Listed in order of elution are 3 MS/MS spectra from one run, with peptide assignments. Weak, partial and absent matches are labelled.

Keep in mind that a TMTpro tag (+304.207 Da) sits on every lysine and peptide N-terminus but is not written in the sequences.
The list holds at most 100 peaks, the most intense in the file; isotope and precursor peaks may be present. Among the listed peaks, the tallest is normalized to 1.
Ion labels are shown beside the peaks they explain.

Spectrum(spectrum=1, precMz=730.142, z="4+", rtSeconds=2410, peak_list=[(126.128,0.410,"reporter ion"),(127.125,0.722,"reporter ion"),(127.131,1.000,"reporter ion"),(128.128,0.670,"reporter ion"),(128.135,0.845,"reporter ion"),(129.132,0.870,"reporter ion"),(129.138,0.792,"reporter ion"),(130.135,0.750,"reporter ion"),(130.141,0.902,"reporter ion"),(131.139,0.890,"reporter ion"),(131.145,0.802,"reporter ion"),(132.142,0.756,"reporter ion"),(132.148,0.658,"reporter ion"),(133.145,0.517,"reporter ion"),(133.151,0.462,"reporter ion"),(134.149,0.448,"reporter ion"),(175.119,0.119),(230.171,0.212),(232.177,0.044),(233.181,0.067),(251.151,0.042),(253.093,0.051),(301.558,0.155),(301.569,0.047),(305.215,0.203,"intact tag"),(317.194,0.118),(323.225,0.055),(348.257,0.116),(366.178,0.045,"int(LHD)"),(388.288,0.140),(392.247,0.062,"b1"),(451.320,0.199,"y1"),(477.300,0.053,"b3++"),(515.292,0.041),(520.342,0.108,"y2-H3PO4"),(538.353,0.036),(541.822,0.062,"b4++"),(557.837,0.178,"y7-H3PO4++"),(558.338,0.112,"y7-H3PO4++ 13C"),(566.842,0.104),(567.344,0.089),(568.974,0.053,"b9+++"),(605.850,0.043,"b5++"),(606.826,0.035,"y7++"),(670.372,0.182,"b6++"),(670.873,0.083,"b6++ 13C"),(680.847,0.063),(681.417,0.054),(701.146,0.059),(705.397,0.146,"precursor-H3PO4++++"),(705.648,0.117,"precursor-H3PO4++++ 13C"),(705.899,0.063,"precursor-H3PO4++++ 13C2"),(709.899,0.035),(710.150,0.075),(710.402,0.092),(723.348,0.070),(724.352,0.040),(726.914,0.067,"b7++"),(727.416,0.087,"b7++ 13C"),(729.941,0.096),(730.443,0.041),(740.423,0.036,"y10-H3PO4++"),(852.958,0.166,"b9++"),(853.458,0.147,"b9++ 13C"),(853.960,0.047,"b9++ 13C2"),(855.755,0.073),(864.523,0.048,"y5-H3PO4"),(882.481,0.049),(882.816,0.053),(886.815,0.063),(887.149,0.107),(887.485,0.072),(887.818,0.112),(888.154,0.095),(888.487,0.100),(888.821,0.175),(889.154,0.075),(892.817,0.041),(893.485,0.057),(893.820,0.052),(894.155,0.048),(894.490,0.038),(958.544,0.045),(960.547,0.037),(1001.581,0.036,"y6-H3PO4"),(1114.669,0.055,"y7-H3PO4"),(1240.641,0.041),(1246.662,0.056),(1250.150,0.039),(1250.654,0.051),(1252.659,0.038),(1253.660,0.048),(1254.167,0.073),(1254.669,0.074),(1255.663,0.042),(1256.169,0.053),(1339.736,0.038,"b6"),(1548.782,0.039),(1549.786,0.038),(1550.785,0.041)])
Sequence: SKEEQELHDIHSTRS(+79.97)K at M+1
Confidence: 40%
Close rivals: SKEEQELHDIHST(+79.97)RSK at M+1, probability 35%; SKEEQELHDIHS(+79.97)TRSK at M+1, probability 25%
Too few site-determining ions to place the modification firmly.

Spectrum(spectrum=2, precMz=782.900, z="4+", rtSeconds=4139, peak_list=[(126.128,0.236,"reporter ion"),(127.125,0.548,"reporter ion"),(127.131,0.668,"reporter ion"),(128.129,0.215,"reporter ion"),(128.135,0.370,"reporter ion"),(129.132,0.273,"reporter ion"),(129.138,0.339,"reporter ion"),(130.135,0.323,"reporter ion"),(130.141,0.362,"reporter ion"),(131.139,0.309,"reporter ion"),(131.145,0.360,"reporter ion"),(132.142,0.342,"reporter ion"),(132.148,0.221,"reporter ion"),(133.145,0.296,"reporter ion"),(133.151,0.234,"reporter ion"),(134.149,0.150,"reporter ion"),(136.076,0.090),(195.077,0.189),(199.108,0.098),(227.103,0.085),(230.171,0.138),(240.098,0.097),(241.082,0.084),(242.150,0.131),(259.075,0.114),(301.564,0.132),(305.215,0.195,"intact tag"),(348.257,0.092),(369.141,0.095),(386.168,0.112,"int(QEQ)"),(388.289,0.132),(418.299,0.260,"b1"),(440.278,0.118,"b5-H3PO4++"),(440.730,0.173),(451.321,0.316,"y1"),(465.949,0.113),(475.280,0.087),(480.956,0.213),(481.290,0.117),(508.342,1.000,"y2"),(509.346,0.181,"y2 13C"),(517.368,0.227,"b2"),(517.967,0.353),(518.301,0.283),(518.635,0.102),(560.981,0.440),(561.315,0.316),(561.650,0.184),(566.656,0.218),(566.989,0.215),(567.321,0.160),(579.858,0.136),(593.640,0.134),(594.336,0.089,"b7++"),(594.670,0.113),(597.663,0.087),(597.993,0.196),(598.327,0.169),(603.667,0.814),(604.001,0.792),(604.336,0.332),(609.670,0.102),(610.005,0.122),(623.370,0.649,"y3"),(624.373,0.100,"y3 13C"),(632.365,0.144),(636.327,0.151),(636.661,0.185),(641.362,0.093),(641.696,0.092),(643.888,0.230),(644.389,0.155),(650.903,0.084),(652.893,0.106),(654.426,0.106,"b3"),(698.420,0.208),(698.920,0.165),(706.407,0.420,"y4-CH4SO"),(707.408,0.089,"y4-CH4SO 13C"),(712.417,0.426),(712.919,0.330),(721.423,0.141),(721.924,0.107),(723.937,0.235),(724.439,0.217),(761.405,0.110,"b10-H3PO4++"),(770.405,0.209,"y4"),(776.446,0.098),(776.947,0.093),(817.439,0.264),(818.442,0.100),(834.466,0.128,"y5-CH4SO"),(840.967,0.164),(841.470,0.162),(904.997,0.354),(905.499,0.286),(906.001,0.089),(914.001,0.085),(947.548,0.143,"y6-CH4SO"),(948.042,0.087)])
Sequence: LVHS(+79.97)RPLS(+79.97)QHQEQILQM(+15.99)N(+0.98)GK
Confidence: 90%
Explained intensity: 44%
Order not shown by the fragments: S4-L7, S8-Q16

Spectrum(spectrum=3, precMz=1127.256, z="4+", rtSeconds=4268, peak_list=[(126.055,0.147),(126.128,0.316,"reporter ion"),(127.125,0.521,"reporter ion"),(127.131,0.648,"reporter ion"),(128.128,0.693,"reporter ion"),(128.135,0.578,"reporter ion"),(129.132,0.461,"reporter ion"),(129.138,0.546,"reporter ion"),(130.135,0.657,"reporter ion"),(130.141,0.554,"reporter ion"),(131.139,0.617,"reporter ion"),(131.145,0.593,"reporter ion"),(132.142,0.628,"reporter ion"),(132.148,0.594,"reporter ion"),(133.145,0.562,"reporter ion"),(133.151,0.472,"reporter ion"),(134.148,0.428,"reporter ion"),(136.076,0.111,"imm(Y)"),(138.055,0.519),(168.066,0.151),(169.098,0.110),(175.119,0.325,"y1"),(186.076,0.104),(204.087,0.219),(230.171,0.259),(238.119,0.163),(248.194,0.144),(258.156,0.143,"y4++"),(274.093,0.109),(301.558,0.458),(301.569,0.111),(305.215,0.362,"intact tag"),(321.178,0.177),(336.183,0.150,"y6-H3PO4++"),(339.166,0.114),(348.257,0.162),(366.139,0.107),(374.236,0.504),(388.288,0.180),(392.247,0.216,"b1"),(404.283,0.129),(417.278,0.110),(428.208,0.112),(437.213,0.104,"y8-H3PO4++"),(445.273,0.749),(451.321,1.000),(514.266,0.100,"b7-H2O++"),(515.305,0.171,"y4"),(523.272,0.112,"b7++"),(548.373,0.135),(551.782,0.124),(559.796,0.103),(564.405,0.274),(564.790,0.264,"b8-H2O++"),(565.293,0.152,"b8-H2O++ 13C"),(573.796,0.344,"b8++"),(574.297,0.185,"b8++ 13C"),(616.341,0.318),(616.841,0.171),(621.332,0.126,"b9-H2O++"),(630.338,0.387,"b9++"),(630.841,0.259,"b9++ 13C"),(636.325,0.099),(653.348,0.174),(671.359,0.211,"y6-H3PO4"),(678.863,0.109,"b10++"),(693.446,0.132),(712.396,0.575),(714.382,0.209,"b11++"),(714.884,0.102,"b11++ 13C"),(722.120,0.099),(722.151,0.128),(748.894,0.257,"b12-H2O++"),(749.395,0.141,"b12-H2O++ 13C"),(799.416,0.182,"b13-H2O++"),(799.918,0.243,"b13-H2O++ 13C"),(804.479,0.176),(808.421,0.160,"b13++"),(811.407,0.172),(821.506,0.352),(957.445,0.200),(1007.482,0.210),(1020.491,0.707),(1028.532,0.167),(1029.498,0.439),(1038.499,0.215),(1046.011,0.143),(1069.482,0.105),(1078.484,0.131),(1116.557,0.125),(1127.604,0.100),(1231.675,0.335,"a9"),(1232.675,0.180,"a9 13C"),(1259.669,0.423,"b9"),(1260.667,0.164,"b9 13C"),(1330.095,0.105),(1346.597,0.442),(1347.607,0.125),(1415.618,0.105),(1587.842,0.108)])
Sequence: SRGEHSSTLPASTPS(+79.97)YTSGTSPTSLSSLEEDSDSS(+79.97)PSRR at M+1
Confidence: 40%
Close rivals: SRGEHSSTLPASTPSY(+79.97)TSGTSPTSLSSLEEDSDSS(+79.97)PSRR at M+1, probability 30%; SRGEHSSTLPASTPS(+79.97)YTSGTSPTSLSSLEEDSDS(+79.97)SPSRR at M+1, probability 10%; SRGEHSSTLPASTPSY(+79.97)TSGTSPTSLSSLEEDSDS(+79.97)SPSRR at M+1, probability 5%
Too few site-determining ions to place the modification firmly.

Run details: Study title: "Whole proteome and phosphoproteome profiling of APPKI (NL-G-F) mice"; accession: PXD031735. The sample material stems from Mus musculus. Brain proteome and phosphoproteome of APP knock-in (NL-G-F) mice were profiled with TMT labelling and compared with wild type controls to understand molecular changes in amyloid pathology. Enzyme: trypsin. Data were collected with HCD fragmentation on Q Exactive HF.